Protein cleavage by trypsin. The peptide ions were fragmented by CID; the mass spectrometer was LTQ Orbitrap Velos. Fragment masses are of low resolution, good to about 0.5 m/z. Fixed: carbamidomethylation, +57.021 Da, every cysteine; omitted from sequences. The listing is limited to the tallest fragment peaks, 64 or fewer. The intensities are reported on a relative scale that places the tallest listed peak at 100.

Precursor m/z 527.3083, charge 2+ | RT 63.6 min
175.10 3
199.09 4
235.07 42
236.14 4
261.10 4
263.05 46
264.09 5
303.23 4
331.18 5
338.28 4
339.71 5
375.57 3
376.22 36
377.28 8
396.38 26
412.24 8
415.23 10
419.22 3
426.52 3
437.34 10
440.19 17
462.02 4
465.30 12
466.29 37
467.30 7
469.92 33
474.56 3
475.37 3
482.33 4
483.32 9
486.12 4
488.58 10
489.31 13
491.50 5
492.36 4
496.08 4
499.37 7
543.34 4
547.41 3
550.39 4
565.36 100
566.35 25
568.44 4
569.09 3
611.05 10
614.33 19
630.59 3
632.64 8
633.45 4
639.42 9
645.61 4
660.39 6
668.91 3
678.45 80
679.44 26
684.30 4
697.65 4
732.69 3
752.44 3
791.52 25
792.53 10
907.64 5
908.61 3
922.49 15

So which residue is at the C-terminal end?
The residue is lysine (K).

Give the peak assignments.
y4 = 565.36 | y5 = 678.45 | b2 = 263.05 | a2 = 235.07 | y3 = 466.29 | b3 = 376.22 | y7(2+) = 469.92 | y5+i = 679.44 | y6(2+) = 396.38 | y4+i = 566.35 | y6 = 791.52 | b4 = 489.31 | y6+i = 792.53 | b3+i = 377.28 | y3+i = 467.30 | y5-H2O = 660.39 | b7 = 907.64 | y5(2+) = 339.71 | y2 = 303.23 | b7+i = 908.61

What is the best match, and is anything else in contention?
{"DFLIVYRK": "99%"}

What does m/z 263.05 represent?
Identity of m/z 263.05: b2 - the first 2 residues (DF), charge 1+.